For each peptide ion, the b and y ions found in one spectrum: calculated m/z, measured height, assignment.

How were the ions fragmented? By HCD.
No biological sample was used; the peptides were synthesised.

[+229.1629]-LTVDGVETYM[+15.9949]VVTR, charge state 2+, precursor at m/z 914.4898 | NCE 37
175.119;52% (y1)
276.167;9% (y2)
343.254;82% (b1)
375.235;8% (y3)
444.302;55% (b2)
474.303;14% (y4)
543.370;21% (b3)
658.397;100% (b4)
715.419;34% (b5)
814.487;39% (b6)
885.450;4% (y7)
943.530;38% (b7)
1014.492;2% (y8)
1044.578;25% (b8)
1170.582;9% (y10)
1207.641;13% (b9)
1285.609;3% (y11)
1354.676;4% (b10)
1485.725;3% (y13)
1653.861;2% (b13)

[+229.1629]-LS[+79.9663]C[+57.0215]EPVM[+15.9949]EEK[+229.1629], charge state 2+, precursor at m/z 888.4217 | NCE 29
343.254;100% (b1)
376.276;91% (y1)
489.262;5% (y6++)
505.318;50% (y2)
510.253;33% (b2)
634.361;35% (y3)
670.283;5% (b3)
781.396;19% (y4)
799.326;86% (b4)
977.518;81% (y6)
995.447;13% (b6)
1106.560;11% (y7)
1266.591;26% (y8)
1400.568;5% (b9)

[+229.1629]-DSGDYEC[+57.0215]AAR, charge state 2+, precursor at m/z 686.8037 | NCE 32
175.119;45% (y1)
246.156;3% (y2)
317.193;5% (y3)
345.197;36% (b1)
432.229;9% (b2)
477.224;35% (y4)
489.251;4% (b3)
604.278;100% (b4)
606.266;4% (y5)
767.341;19% (b5)
769.330;94% (y6)
884.357;4% (y7)
896.383;49% (b6)
941.378;12% (y8)
1028.410;51% (y9)
1056.414;20% (b7)
1127.451;24% (b8)
1198.488;24% (b9)

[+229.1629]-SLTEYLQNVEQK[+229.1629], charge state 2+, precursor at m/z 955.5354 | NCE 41
317.202;71% (b1)
376.276;41% (y1)
430.286;40% (b2)
504.334;37% (y2)
531.334;35% (b3)
633.377;31% (y3)
660.377;100% (b4)
732.445;12% (y4)
823.440;60% (b5)
846.488;13% (y5)
936.524;25% (b6)
974.547;8% (y6)
1064.583;14% (b7)
1087.631;5% (y7)
1178.625;12% (b8)
1250.694;4% (y8)
1277.694;2% (b9)
1406.736;1% (b10)
1480.785;1% (y10)

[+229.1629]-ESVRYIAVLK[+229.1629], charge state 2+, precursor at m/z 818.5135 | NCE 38
359.213;20% (b1)
376.276;100% (y1)
446.245;15% (b2)
489.360;36% (y2)
524.803;5% (b7++)
545.313;9% (b3)
574.337;9% (b8++)
588.428;16% (y3)
639.411;61% (y9++)
659.465;17% (y4)
701.414;22% (b4)
772.549;11% (y5)
935.613;21% (y6)
1147.667;12% (b8)
1260.751;18% (b9)
1277.814;7% (y9)

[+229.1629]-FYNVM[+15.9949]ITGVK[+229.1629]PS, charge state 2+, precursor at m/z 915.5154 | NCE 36
203.103;9% (y2)
377.239;91% (b1)
539.312;3% (y8++)
540.302;50% (b2)
560.361;47% (y3)
654.345;100% (b3)
659.429;9% (y4)
716.450;48% (y5)
753.413;73% (b4)
814.468;31% (b10++)
817.498;44% (y6)
862.994;3% (b11++)
900.449;17% (b5)
930.582;22% (y7)
1077.618;3% (y8)
1114.580;6% (b7)
1171.602;6% (b8)
1270.670;7% (b9)
1453.792;3% (y11)

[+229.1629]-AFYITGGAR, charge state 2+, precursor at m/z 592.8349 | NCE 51
175.119;63% (y1)
246.156;4% (y2)
301.207;97% (b1)
303.178;6% (y3)
360.199;14% (y4)
448.276;100% (b2)
461.247;8% (y5)
574.331;4% (y6)
611.339;50% (b3)
724.423;5% (b4)
737.394;3% (y7)
884.462;1% (y8)

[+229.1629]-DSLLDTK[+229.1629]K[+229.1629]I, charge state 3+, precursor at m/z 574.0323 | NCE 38
345.197;18% (b1)
432.229;12% (b2)
474.336;100% (y4++)
489.360;6% (y2)
531.850;6% (y5++)
545.313;12% (b3)
588.392;6% (y6++)
658.397;6% (b4)
688.450;18% (y8++)
773.424;41% (b5)

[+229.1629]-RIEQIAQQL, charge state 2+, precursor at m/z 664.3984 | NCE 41
132.102;17% (y1)
260.160;11% (y2)
378.732;100% (b4++)
386.271;22% (b1)
435.274;65% (b5++)
470.793;75% (b6++)
499.355;3% (b2)
534.822;63% (b7++)
598.851;13% (b8++)
628.398;34% (b3)
756.457;54% (b4)
869.541;23% (b5)
940.578;36% (b6)
1068.636;19% (b7)

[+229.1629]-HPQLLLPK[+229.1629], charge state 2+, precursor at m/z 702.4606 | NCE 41
353.216;1% (b4++)
367.229;48% (b1)
376.276;18% (y1)
473.328;100% (y2)
586.413;16% (y3)
592.340;10% (b3)
699.497;6% (y4)
705.424;11% (b4)
812.581;6% (y5)
818.509;14% (b5)
931.593;6% (b6)
940.639;2% (y6)
1037.692;14% (y7)

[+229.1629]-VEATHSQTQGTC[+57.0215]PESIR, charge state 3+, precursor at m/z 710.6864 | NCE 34
175.119;29% (y1)
384.216;58% (b5++)
427.732;94% (b6++)
491.761;48% (b7++)
529.318;22% (b3)
542.285;21% (b8++)
601.330;49% (y5)
606.315;35% (b9++)
630.366;98% (b4)
750.847;17% (y13++)
761.361;44% (y6)
765.364;15% (b12++)
767.425;38% (b5)
854.457;27% (b6)
862.409;31% (y7)
919.430;100% (y8)
1047.489;56% (y9)
1148.536;78% (y10)
1276.595;25% (y11)
1363.627;24% (y12)

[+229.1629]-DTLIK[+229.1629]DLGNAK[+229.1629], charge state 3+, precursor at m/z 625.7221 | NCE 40
345.197;50% (b1)
376.276;30% (y1)
446.245;28% (b2)
447.313;20% (y2)
515.339;14% (b5++)
559.329;42% (b3)
561.356;16% (y3)
572.853;100% (b6++)
602.377;14% (y7++)
618.377;44% (y4)
629.395;18% (b7++)
657.905;7% (b8++)
658.919;13% (y8++)
672.413;27% (b4)
714.927;23% (b9++)
731.461;53% (y5)
750.445;8% (b10++)
765.985;25% (y10++)
846.488;19% (y6)
1144.698;6% (b6)
1203.746;5% (y7)

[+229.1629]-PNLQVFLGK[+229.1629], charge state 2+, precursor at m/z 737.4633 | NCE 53
327.223;2% (b1)
376.276;18% (y1)
433.297;31% (y2)
441.266;100% (b2)
546.381;11% (y3)
554.350;42% (b3)
682.409;48% (b4)
693.450;5% (y4)
781.477;7% (b5)
928.545;2% (b6)